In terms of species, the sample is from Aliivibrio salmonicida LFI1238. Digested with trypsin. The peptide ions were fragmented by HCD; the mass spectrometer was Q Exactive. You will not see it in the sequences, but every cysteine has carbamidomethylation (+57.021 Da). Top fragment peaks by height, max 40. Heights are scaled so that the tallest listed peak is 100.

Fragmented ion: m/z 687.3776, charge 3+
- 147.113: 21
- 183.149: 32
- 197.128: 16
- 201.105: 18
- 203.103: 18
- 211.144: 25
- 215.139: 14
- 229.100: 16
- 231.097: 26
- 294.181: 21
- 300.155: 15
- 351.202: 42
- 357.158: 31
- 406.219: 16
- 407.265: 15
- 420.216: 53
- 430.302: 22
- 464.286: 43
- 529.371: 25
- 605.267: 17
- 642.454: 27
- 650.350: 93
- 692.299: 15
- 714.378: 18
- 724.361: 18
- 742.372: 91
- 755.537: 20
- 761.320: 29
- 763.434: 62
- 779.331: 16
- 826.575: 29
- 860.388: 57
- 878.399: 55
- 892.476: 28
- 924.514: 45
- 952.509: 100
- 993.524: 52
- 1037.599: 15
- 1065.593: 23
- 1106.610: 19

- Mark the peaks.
  147.113 (y1) | 430.302 (y4) | 529.371 (y5) | 642.454 (y6) | 755.537 (y7) | 826.575 (y8) | 605.267 (b6) | 692.299 (b7) | 779.331 (b8) | 878.399 (b9) | 761.320 (b8-H2O) | 860.388 (b9-H2O) | 300.155 (int. ADL) | 357.158 (int. PMQ)

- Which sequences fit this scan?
  (pyro)-QGADLHSSVPMQALLVGLLK
ID confidence: 99%

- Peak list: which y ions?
  y1, y4, y5, y6, y7 and y8.